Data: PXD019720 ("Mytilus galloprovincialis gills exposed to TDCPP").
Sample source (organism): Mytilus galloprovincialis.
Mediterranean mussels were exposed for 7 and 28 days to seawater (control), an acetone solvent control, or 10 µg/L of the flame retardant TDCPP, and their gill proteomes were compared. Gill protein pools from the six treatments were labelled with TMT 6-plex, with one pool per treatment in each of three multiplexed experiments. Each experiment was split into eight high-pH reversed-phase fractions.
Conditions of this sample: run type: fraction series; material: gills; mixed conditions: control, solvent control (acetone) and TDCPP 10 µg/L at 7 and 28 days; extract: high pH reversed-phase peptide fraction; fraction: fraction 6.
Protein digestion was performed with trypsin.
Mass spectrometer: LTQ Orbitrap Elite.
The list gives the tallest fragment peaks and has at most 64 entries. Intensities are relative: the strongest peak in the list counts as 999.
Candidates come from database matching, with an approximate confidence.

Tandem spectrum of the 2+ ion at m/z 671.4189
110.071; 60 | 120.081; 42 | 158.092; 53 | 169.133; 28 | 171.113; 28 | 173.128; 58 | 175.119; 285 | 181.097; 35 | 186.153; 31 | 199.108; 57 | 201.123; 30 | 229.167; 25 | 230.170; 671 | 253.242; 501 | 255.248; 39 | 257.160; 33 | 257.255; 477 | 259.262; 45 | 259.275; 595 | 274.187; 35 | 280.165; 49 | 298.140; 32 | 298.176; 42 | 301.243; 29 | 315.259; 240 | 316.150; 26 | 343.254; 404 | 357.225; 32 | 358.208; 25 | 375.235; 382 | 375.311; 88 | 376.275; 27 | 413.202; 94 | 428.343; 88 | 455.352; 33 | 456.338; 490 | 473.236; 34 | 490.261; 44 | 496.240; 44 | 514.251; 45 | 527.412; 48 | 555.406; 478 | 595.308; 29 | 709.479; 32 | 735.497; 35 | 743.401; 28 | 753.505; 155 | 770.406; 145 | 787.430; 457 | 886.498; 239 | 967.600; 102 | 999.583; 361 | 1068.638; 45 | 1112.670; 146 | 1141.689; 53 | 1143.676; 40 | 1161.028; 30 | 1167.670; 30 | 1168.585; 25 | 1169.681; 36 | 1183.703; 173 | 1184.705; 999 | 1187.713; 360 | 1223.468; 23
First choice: [TMT6plex]-IIVPTVDTVR (50%) or [TMT6plex]-LIVPTVDTVR (50%)
Ions assigned under the best match:
110.071; 60 unassigned | 120.081; 42 unassigned | 158.092; 53 y1-NH3 | 169.133; 28 unassigned | 171.113; 28 int(PT-CO) | 173.128; 58 int(TV-CO) | 175.119; 285 y1 | 181.097; 35 int(PT-H2O) | 186.153; 31 unassigned | 199.108; 57 int(PT) | 201.123; 30 int(TV) | 229.167; 25 unassigned | 230.170; 671 tag ion | 253.242; 501 unassigned | 255.248; 39 unassigned | 257.160; 33 y2-NH3 | 257.255; 477 unassigned | 259.262; 45 unassigned | 259.275; 595 unassigned | 274.187; 35 y2 | 280.165; 49 int(VPT-H2O) | 298.140; 32 int(TVD-H2O) | 298.176; 42 int(VPT) | 301.243; 29 unassigned | 315.259; 240 a1 | 316.150; 26 int(TVD) | 343.254; 404 b1 | 357.225; 32 y3-H2O | 358.208; 25 y3-NH3 | 375.235; 382 y3 | 375.311; 88 unassigned | 376.275; 27 unassigned | 413.202; 94 int(PTVD) | 428.343; 88 a2 | 455.352; 33 unassigned | 456.338; 490 b2 | 473.236; 34 y4-NH3 | 490.261; 44 y4 | 496.240; 44 unassigned | 514.251; 45 int(PTVDT) | 527.412; 48 a3 | 555.406; 478 b3 | 595.308; 29 unassigned | 709.479; 32 unassigned | 735.497; 35 b5-H2O | 743.401; 28 unassigned | 753.505; 155 b5 | 770.406; 145 y7-NH3 | 787.430; 457 y7 | 886.498; 239 y8 | 967.600; 102 b7 | 999.583; 361 y9 | 1068.638; 45 unassigned | 1112.670; 146 unassigned | 1141.689; 53 unassigned | 1143.676; 40 unassigned | 1161.028; 30 unassigned | 1167.670; 30 unassigned | 1168.585; 25 unassigned | 1169.681; 36 unassigned | 1183.703; 173 unassigned | 1184.705; 999 unassigned | 1187.713; 360 unassigned | 1223.468; 23 unassigned